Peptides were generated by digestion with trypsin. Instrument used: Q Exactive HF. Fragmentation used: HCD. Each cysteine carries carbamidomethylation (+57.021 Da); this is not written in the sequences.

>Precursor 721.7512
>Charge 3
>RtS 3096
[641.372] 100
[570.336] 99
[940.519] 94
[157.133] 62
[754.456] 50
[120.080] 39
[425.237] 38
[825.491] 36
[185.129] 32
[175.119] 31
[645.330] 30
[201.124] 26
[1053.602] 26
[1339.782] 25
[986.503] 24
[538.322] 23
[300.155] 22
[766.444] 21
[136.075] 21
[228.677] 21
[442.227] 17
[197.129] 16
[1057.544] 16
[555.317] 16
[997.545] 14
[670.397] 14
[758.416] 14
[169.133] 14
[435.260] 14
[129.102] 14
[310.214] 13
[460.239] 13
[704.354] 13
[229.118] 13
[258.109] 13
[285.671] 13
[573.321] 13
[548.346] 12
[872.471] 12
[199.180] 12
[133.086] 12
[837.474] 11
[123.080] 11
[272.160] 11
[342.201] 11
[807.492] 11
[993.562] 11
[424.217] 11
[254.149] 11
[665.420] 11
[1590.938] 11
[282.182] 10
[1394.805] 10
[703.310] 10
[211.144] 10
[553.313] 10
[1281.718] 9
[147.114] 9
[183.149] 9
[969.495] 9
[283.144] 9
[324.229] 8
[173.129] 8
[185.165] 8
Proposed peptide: AISTSLPVLDLIDAIAPNAIR - confident, 99%
Modifications: none; Formula: C97H167N25O30; Calculated mass: 2162.2311 Da; Precursor error: +0.3 ppm; Matched intensity: 67%; Bonds covered: 14 of 20; Neutral mass: 2162.232 Da; Order not fixed by the main ion series: A1-I2, T4-S5, P7-V8, P17-I20
Marked peaks: y1 +R 175.119 | y5 570.336 | y5++ 285.671 | y6 +A 641.372 | y7 +I 754.456 | y8 +A 825.491 | y9 +D 940.519 | y10 +I 1053.602 | y12 +DL 1281.718 | y13 +L 1394.805 | y15 +PV 1590.938 | b2 +AI 185.129 | b3 +S 272.160 | b5 +TS 460.239 | b6 +L 573.321 | b10 997.545 | y5-NH3 553.313 | b3-H2O 254.149 | b5-H2O 442.227 | b6-H2O 555.317 | a2 157.133 | internal PV-CO 169.133 | internal IS-CO 173.129 | internal LP-CO 183.149 | internal PV 197.129 | internal IS 201.124 | internal LP 211.144 | internal LD 229.118 | internal IAP 282.182 | internal IDA 300.155 | internal LPV 310.214 | internal LDL 342.201 | internal PVLD 425.237 | internal PVLDL 538.322